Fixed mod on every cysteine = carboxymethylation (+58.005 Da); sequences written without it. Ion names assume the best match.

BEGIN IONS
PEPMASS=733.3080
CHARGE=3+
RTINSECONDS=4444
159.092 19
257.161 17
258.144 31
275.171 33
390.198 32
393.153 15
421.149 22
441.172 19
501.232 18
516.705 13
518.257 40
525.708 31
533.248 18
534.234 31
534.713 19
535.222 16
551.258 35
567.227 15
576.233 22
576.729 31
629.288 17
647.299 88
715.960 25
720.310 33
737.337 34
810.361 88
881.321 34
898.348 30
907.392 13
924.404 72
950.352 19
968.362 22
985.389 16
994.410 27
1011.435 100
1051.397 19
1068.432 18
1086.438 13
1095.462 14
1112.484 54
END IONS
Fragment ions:
- 275.171: y2
- 390.198: y3
- 518.257: y4
- 647.299: y5
- 810.361: y6
- 924.404: y7
- 1011.435: y8
- 1112.484: y9
- 551.258: b5
- 737.337: b6
- 898.348: b7
- 985.389: b8
- 1086.438: b9
- 257.161: y2-18
- 258.144: y2-17
- 501.232: y4-17
- 629.288: y5-18
- 994.410: y8-17
- 1095.462: y9-17
- 421.149: b4-17
- 533.248: b5-18
- 534.234: b5-17
- 720.310: b6-17
- 881.321: b7-17
- 968.362: b8-17
- 534.713: b9-18^2
- 159.092: W immonium
Possible sequences:
1) QDGHLWCSTTSNYEQDQK (confidence 99%)
Chemical formula: C91H132N26O36S
Monoisotopic mass: 2196.9018 Da
Precursor mass error: +0.2 ppm
Intensity explained: 79%
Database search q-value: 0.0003
Source protein: Fibronectin (Fn1, P11276)
Residues: 380-397
Neutral mass: 2196.902 Da
Stretches of unproven order: Q1-L5, Q17-K18

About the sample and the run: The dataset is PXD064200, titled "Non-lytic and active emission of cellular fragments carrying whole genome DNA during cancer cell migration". The sample was prepared from Mus musculus. Proteolytic enzyme: trypsin. The instrument was Orbitrap Fusion.